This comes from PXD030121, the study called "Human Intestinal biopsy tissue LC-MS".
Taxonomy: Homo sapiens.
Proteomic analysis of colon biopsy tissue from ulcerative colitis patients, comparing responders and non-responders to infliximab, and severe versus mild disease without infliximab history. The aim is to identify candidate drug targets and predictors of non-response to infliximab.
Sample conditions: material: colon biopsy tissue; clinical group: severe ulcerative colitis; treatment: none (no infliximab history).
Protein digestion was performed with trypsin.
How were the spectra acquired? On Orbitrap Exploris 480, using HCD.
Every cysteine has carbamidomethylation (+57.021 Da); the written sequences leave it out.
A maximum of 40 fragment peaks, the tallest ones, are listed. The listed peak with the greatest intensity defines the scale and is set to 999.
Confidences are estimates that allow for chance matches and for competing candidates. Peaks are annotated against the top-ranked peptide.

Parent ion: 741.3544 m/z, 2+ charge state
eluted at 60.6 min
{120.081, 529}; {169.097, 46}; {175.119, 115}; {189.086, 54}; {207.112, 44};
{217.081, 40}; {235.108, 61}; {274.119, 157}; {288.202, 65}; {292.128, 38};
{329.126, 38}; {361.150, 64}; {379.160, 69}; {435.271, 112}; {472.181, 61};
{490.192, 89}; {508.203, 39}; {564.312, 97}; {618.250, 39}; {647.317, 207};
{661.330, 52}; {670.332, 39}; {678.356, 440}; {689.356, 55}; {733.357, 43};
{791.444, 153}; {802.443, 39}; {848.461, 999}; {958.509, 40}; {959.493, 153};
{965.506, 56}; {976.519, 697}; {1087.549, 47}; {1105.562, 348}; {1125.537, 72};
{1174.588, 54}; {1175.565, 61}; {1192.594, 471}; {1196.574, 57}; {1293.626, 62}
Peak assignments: y5 at 689.356, y6 at 802.443, y7 at 965.506, y8 at 1125.537, y9 at 1196.574, y10 at 1293.626, y10++ at 647.317, b2 at 189.086
Match: STPACYLWELNK
P(correct): 90%
Formula: C67H100N16O20S
Monoisotopic mass: 1480.7021 Da
Organism: Homo sapiens
Observed mass: 1480.694 Da